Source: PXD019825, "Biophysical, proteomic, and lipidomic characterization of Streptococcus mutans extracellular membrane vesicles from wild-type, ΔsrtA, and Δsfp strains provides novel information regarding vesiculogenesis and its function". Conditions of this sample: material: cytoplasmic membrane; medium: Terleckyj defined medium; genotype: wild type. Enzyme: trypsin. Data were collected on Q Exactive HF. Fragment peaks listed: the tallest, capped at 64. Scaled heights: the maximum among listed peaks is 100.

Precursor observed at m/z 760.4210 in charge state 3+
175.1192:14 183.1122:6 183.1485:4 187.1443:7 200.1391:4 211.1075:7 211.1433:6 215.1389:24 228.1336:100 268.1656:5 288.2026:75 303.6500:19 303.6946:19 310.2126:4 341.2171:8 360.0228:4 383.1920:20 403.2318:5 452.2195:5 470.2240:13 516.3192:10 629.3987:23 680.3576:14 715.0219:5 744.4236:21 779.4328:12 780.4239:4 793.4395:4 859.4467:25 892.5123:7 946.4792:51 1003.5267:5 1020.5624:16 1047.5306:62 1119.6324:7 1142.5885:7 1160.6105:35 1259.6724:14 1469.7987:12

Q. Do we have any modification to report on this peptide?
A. No, nothing to report.

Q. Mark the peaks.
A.
* 228.1336 = b2+
* 288.2026 = y2+
* 1047.5306 = y9+
* 946.4792 = y8+
* 1160.6105 = y10+
* 859.4467 = y7+
* 215.1389 = int(LT)
* 629.3987 = y5+
* 744.4236 = y6+
* 383.1920 = int(PGID)
* 1020.5624 = b10+
* 175.1192 = y1+
* 1259.6724 = y11+
* 470.2240 = int(PGIDS)
* 1469.7987 = y13+
* 516.3192 = y4+
* 341.2171 = b3+
* 1142.5885 = y10-H2O+
* 187.1443 = int(LT-CO)
* 211.1075 = b2-NH3+
* 1119.6324 = b11+
* 211.1433 = int(IP)
* 1003.5267 = b10-NH3+
* 268.1656 = int(IPG)
* 403.2318 = y3+
* 183.1485 = int(IP-CO)
* 200.1391 = a2+
* 310.2126 = int(PLV)

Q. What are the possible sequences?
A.
#1 INIPGIDSPLVLTSDDILDLR, very strong, 99%

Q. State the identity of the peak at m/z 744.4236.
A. The peak at m/z 744.4236 is assigned to y6+, which represents the last 6 residues (DILDLR), charge 1+.

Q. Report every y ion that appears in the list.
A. y1, y2, y3, y4, y5, y6, y7, y8, y9, y10, y11 and y13.